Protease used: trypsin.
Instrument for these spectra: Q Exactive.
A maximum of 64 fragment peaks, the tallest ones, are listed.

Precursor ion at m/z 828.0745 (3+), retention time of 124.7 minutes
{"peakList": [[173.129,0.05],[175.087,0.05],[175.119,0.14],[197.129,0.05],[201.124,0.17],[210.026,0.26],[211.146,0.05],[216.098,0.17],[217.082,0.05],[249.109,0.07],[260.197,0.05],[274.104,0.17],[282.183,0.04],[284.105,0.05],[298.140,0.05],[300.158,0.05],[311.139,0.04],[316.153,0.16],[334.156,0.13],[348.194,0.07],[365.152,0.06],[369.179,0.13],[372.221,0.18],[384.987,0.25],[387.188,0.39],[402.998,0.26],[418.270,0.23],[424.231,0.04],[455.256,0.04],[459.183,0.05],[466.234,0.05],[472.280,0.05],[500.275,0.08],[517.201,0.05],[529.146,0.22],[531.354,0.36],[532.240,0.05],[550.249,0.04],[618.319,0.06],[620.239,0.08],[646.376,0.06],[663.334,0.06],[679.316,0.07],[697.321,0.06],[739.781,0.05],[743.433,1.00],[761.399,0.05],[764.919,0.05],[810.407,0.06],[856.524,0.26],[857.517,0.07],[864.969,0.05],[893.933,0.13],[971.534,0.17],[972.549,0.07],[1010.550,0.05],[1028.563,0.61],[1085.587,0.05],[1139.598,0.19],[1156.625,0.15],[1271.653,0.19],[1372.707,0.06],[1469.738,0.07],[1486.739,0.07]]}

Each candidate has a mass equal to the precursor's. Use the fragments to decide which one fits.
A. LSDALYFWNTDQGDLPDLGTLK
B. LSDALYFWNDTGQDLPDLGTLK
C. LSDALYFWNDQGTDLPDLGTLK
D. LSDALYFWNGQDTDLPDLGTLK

The answer is LSDALYFWNTDQGDLPDLGTLK, option A. The b and y ions that match come to 19 for A, 17 for B, 16 for C and 16 for D.

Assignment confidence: near certain, 99%
Annotation: 743.433 is y7, 1028.563 is y10, 387.188 is b4, 531.354 is y5, 856.524 is y8, 418.270 is y4, 1139.598 is y11-NH3, 1271.653 is y12, 372.221 is y7++, 216.098 is internal-NT, 201.124 is b2, 274.104 is internal-SDA, 971.534 is y9, 316.153 is b3, 1156.625 is y11, 334.156 is internal-FW, 369.179 is b4-H2O, 500.275 is b5, 348.194 is internal-ALY, 1469.738 is y14-NH3, 1486.739 is y14, 663.334 is b6, 1372.707 is y13, 646.376 is y6, 810.407 is b7, 260.197 is y2, 1010.550 is y10-H2O, 211.146 is internal-LP, 298.140 is b3-H2O, 217.082 is internal-TD, 300.158 is internal-DAL, 173.129 is a2, 472.280 is a5, 459.183 is internal-NTDQ, 311.139 is internal-YF